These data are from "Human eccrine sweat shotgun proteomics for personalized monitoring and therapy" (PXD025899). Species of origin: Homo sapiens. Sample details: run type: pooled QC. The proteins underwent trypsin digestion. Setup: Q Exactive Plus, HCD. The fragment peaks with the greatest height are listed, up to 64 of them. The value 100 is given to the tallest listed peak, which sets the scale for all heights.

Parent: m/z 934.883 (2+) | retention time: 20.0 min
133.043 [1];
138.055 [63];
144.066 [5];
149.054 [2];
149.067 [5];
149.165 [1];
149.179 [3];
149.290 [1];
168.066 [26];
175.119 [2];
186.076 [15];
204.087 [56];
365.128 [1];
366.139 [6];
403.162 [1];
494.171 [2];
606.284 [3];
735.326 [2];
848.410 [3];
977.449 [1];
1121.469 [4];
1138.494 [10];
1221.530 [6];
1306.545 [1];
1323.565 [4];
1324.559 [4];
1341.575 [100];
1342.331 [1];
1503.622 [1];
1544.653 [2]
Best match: FGC(+57.02)EIENN(+730.26)R (highly likely)
PTMs: carbamidomethylation on C3 and an N-glycan of composition HexNAc2Hex2 on N8
Formula: C74H117N17O37S
Theoretical neutral mass: 1867.7517 Da
Intensity explained: 87%
Bond coverage: 3 of 8
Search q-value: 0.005
Protein's organism: Homo sapiens
Observed mass: 1867.751 Da
Residues the ladder does not order: F1-C3, I5-N8
Labelled peaks: immonium C(cam) = 133.043; ox HexNAc fragment = 138.055; ox HexNAc fragment = 144.066; ox HexNAc-2H2O = 168.066; y1 = 175.119; ox HexNAc-H2O = 186.076; ox HexNAc = 204.087; b3 = 365.128; ox HexHexNAc = 366.139; int(C(+57.02)EI) = 403.162; b4 = 494.171; Y0 = 1138.494; Y1 = 1341.575; Y2 = 1544.653